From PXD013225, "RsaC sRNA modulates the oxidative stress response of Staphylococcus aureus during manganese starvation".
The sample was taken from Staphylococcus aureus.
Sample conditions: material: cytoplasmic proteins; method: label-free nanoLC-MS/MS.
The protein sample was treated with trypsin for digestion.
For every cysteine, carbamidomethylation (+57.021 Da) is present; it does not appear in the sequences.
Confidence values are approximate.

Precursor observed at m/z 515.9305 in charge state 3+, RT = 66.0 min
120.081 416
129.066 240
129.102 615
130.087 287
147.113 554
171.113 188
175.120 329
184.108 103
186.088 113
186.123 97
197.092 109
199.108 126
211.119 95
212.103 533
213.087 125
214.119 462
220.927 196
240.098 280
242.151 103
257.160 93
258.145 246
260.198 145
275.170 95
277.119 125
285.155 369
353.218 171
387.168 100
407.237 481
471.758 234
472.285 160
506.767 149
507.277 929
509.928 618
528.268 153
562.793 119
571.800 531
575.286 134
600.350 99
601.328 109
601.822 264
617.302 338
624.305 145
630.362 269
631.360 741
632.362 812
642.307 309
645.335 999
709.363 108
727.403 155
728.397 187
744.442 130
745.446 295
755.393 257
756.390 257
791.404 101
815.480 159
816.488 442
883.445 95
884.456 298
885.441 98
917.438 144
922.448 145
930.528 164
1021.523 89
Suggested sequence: QQFEAEGRQPSIR [very strong]
Modifications: none
Elemental formula: C65H104N22O22
Monoisotopic mass: 1544.7696 Da
Precursor error: +0.1 ppm
Bond coverage: 9 of 12
Ion assignments:
y11++: 645.335
y9++: 507.277
precursor-H2O+++: 509.928
y10++: 571.800
y7++: 407.237
Imm-F: 120.081
y1: 175.120
b2-NH3: 240.098
y8++: 471.758
y4: 472.285
y10-H2O++: 562.793
y12++: 709.363
b3-NH3: 387.168
y5: 600.350